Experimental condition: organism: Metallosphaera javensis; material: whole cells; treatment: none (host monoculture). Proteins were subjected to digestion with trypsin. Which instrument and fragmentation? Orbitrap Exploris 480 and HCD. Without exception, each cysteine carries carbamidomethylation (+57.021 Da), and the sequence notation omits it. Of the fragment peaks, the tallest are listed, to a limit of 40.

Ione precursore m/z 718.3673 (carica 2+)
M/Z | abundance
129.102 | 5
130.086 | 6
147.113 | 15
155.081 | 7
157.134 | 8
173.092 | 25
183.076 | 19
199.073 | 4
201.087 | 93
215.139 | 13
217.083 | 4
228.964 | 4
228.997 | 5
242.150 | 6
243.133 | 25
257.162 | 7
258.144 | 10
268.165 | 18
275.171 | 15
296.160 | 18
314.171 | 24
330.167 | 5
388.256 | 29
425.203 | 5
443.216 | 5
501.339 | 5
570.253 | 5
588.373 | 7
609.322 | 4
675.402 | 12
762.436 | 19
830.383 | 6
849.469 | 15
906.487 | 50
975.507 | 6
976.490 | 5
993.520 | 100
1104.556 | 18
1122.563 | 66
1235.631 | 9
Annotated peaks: 147.11 (y(1) +K), 275.17 (y(2) +Q), 388.26 (y(3) +L), 501.34 (y(4) +I), 588.37 (y(5) +S), 675.40 (y(6) +S), 762.44 (y(7) +S), 849.47 (y(8) +S), 906.49 (y(9) +G), 993.52 (y(10) +S), 1122.56 (y(11) +E), 201.09 (b(2) +EA), 314.17 (b(3) +I), 443.22 (b(4) +E), 129.10 (y(1)-H2O), 130.09 (y(1)-NH3), 257.16 (y(2)-H2O), 258.14 (y(2)-NH3), 975.51 (y(10)-H2O), 976.49 (y(10)-NH3), 1104.56 (y(11)-H2O), 609.32 (y(12)-H2O^2), 183.08 (b(2)-H2O), 296.16 (b(3)-H2O), 425.20 (b(4)-H2O), 173.09 (a(2)), 199.07 (internal ES-H2O), 215.14 (internal IE-CO), 217.08 (internal ES), 242.15 (internal LQ), 243.13 (internal IE), 330.17 (internal IES)
Proposed sequence: EAIESGSSSSILQK
Confidence: secure
Chemical formula: C59H102N16O25
Error: -0.1 ppm
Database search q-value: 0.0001